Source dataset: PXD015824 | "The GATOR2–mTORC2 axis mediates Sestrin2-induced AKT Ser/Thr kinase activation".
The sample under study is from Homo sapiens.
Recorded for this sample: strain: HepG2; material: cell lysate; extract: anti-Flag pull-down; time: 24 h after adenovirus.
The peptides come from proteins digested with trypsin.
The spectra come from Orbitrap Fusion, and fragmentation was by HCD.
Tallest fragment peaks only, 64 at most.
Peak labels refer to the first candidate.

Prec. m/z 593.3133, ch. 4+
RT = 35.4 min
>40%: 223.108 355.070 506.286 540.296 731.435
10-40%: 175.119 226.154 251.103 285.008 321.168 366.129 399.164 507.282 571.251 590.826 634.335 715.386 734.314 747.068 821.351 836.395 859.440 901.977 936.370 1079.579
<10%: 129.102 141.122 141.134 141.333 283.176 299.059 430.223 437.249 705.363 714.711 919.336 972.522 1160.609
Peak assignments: y1 175.119, int PK 226.154, int GPK 283.176, int PGGPK 437.249, y4 506.286, y10++ 540.296, y11++ 590.826, y12++ 634.335, y23+++ 714.711, y6 731.435, y24+++ 747.068, b10 836.395, y19++ 901.977, y10 1079.579
Matches: {"MPGGPKPGGGPGLSTPGGHPKPPHR": "probable"}
Theoretical neutral mass: 2369.2175 Da
Error: +2.8 ppm
Bond coverage: 10 of 24
Protein: Splicing factor, proline- and glutamine-rich (SFPQ, P23246)
Protein's organism: Homo sapiens
Order not shown by the fragments: G3-K6, P7-G10, P11-L13, P16-H19, P20-K21, P22-H24